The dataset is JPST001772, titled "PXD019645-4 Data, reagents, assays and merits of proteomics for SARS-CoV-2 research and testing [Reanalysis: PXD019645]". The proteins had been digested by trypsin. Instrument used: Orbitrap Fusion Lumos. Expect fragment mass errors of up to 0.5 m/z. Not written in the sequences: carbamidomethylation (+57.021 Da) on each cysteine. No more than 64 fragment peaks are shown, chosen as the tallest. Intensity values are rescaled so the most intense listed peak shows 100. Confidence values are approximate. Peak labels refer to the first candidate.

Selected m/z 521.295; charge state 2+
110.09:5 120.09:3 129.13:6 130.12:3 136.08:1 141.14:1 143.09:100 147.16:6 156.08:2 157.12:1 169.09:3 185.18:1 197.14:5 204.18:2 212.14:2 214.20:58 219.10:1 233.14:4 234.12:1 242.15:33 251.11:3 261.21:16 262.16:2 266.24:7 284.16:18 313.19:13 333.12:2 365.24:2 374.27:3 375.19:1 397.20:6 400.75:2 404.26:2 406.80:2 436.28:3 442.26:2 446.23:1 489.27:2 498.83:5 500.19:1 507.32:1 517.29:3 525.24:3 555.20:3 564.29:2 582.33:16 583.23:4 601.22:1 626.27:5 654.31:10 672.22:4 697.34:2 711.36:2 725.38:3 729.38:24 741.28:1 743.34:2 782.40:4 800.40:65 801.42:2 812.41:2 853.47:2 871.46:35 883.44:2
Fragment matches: 147.16 y1, 333.12 y2, 729.38 y7, 800.40 y8, 242.15 b2, 313.19 b3, 555.20 b6, 129.13 y1-H2O, 654.31 y6-H2O, 782.40 y8-H2O, 214.20 a2, 801.42 y8 iso1
What it could be: {"QIAGKGGPWK": "confident"}
Modifications: none; Calculated mass: 1040.5767 Da; Share of listed intensity explained: 43%; Backbone bonds with an ion: 5 of 9; Stretches of unproven order: Q1-I2, G4-G6, G7-P8